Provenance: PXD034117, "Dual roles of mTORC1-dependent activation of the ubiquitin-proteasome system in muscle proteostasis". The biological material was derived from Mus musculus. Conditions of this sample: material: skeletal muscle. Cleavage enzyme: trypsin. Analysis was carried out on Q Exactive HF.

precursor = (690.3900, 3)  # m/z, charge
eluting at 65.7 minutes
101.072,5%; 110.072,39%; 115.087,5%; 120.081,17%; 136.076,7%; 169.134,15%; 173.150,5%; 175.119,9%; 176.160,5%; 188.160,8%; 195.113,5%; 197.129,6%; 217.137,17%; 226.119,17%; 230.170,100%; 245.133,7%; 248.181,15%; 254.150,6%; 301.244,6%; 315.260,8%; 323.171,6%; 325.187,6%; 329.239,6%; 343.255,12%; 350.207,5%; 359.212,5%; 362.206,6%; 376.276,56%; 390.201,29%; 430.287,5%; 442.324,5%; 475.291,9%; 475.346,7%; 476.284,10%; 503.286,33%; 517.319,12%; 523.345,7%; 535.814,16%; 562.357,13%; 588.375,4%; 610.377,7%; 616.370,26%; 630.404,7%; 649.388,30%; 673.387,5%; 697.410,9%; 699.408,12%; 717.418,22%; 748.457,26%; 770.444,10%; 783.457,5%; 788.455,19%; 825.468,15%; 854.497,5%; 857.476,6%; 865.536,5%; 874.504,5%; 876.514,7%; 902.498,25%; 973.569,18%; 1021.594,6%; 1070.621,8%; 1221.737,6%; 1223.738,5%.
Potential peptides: {"[TMT6plex]-C[Carbamidomethyl]IITANPPPQVSWK[TMT6plex]": "90%"}
Modifications: a TMT 6/10/11-plex tag on the N-terminus, carbamidomethylation on C1 and a TMT 6/10/11-plex tag on K14; Chemical formula: C89[13C]8H155N21[15N]2O24S; Theoretical neutral mass: 2068.1545 Da; Error: -3.1 ppm; Bonds covered: 13 of 13; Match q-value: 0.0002; From protein: Striated muscle-specific serine/threonine-protein kinase (Speg, Q62407); Taxon: Mus musculus; Observed mass: 2068.148 Da
Fragment assignments:
ion	m/z
y1	376.276
y2	562.357
y3	649.388
y4	748.457
y5	876.514
y6	973.569
y7	1070.621
y7^2	535.814
b1	390.201
b2	503.286
b3	616.370
b4	717.418
b5	788.455
b6	902.498
b4-H2O	699.408
b5-H2O	770.444
a1	362.206
a2	475.291
a3	588.375
a6	874.504
internal PP	195.113
internal PQ	226.119
internal PPQ	323.171
internal PQV	325.187
imm Q	101.072
intact tag	230.170